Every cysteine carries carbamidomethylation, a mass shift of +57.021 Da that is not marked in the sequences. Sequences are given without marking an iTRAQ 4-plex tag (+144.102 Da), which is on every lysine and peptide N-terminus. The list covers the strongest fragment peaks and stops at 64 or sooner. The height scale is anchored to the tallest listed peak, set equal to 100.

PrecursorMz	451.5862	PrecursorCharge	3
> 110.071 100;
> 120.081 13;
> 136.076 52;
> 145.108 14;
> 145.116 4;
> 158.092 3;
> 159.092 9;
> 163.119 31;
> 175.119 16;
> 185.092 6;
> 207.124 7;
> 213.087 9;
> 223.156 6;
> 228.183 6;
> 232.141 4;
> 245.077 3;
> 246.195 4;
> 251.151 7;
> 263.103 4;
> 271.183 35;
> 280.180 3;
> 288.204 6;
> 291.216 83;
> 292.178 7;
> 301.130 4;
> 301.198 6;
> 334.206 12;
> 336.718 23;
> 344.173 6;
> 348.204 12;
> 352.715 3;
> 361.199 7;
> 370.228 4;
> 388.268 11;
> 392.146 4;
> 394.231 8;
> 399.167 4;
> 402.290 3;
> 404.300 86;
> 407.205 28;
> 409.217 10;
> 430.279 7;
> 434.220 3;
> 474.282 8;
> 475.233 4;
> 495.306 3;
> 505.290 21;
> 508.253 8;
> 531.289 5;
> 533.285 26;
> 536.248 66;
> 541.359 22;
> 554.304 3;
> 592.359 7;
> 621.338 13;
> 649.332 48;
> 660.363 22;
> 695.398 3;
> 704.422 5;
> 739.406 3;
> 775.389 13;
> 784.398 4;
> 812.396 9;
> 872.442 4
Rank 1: FDELYHLK - 0.99
Mods: only the fixed ones
Calculated mass: 1351.7380 Da
Matched intensity: 63%
Protein: Disks large-associated protein 4 (DLGAP4, Q9Y2H0)
Species: Homo sapiens
Order not shown by the fragments: none
Fragment assignments: 110.071 Imm-H | 120.081 Imm-F | 136.076 Imm-Y | 223.156 int HL-CO | 245.077 int DE | 251.151 int HL | 271.183 y3^2 | 291.216 y1 | 292.178 b1 | 301.130 int YH | 352.715 y4^2 | 404.300 y2 | 407.205 b2 | 475.233 b6^2 | 508.253 a3 | 531.289 y7^2 | 536.248 b3 | 541.359 y3 | 621.338 a4 | 649.332 b4 | 704.422 y4 | 784.398 a5 | 812.396 b5

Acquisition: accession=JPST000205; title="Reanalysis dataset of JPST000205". organism=Homo sapiens. Experimental condition: strain: HCT116; material: cells; health: colorectal cancer; itraq mix: metastatic clone (116, 117) vs non-metastatic parent clone (114, 115). Protease: trypsin. Instrument: LTQ Orbitrap Velos.